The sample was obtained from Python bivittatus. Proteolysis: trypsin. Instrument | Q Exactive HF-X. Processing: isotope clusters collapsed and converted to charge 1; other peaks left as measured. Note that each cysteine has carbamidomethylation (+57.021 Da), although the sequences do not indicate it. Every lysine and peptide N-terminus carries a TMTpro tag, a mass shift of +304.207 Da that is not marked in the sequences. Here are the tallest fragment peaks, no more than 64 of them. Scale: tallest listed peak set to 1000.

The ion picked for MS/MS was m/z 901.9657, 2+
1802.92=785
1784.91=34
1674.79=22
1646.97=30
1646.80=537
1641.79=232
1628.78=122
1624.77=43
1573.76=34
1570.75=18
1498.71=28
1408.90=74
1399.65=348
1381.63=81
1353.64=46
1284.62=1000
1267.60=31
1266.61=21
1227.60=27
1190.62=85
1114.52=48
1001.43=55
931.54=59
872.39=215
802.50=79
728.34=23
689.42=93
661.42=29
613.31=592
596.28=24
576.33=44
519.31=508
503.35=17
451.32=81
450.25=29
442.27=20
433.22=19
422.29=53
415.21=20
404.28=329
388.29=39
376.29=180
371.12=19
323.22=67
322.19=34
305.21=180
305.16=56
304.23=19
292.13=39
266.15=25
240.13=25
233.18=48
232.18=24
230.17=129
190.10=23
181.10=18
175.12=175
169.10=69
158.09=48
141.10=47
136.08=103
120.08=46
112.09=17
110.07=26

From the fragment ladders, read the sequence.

For the precursor at m/z 901.9657 in charge state 2+, the neutral mass is 1801.917 Da.

Reading the y ions from the C-terminus, with water plus a proton (19.018) as the start:
y1 175.12: +156.10 = R
y2 322.19: +147.07 = F
y3 450.25: +128.06 = Q
y4 613.31: +163.06 = Y
y5 728.34: +115.03 = D
y7 872.39: +144.05 = a gap that fits G + S (order open)
y8 1001.43: +129.04 = E
y9 1114.52: +113.09 = L/I
y10 1227.60: +113.08 = L/I
y11 1284.62: +57.02 = G
y12 1399.65: +115.03 = tentatively D
MH+ exceeds the last y ion by 403.27, corresponding to V with the terminal +304.21

The b series is read from the N-terminus and starts from a proton (1.007):
b1 404.28: +403.27 = V with the terminal +304.21
b2 519.31: +115.03 = tentatively D
b3 576.33: +57.02 = G
b4 689.42: +113.09 = L/I
b5 802.50: +113.08 = L/I
b6 931.54: +129.04 = E
b 1190.62: +259.08 = a gap that fits C(+57.02) + V, or M + Q (order open)

These steps get as far as V[115.03 Da]GLLE[144.05 Da]DYQFR, leaving the gaps open. L stands for leucine or isoleucine, which have the same mass.

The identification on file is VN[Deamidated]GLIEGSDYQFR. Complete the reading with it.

The gap of 115.03 is N[Deamidated], calculated 115.027.
The gap of 144.05 is GS, calculated 144.053.
Its calculated mass is 1801.917 Da, and the precursor gives 1801.917.

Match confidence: 99%
Peak annotations:
immonium R-NH3: 112.09
immonium F: 120.08
immonium Y: 136.08
y1-NH3: 158.09
y1: 175.12
internal YQ: 292.13
y2-NH3: 305.16
whole tag: 305.21
y2: 322.19
a1: 376.29
b1: 404.28
y3-NH3: 433.22
y3: 450.25
b2: 519.31
b3: 576.33
y4-NH3: 596.28
y4: 613.31
a4: 661.42
b4: 689.42
y5: 728.34
b5: 802.50
y7: 872.39
b6: 931.54
y8: 1001.43
y9: 1114.52
b9: 1190.62
y10: 1227.60
y11-H2O: 1266.61
y11-NH3: 1267.60
y11: 1284.62
y12-H2O: 1381.63
y12: 1399.65
prec: 1802.92